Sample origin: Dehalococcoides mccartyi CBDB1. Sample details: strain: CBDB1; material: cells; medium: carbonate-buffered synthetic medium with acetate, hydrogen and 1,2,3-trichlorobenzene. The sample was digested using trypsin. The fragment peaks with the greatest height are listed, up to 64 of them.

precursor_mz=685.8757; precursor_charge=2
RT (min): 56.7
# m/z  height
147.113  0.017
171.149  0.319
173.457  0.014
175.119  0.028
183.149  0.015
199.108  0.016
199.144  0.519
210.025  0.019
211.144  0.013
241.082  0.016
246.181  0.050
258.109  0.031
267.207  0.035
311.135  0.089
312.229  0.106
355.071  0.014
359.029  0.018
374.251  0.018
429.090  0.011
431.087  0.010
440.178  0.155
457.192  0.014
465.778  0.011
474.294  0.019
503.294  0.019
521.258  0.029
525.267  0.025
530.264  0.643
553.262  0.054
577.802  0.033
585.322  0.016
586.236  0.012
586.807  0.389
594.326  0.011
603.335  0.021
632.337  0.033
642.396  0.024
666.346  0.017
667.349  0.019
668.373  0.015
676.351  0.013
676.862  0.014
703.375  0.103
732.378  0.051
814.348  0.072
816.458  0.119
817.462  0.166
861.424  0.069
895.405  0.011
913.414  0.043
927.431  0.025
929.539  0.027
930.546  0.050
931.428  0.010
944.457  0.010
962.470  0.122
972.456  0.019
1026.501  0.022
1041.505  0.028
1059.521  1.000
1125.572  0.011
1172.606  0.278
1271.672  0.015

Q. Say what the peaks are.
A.
147.113 y1 +K
246.181 y2 +V
474.294 y4 +VE
603.335 y5 +E
732.378 y6 +E
861.424 y7 +E
962.470 y8 +T
1059.521 y9 +P
530.264 y9(2+)
1172.606 y10 +L
586.807 y10(2+)
1271.672 y11 +V
199.144 b2 +VV
312.229 b3 +L
1125.572 b10
585.322 y5-18
944.457 y8-18
1041.505 y9-18
521.258 y9-18(2+)
577.802 y10-18(2+)
171.149 a2
183.149 int. LP-28
199.108 int. PT
211.144 int. LP
457.192 int. PTEE
586.236 int. PTEEE

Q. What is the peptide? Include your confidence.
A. VVLPTEEEVEVK - secure, 99%

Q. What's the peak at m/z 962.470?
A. The annotation at m/z 962.470 is y8, which stands for the last 8 residues (TEEEVEVK), charge 1+.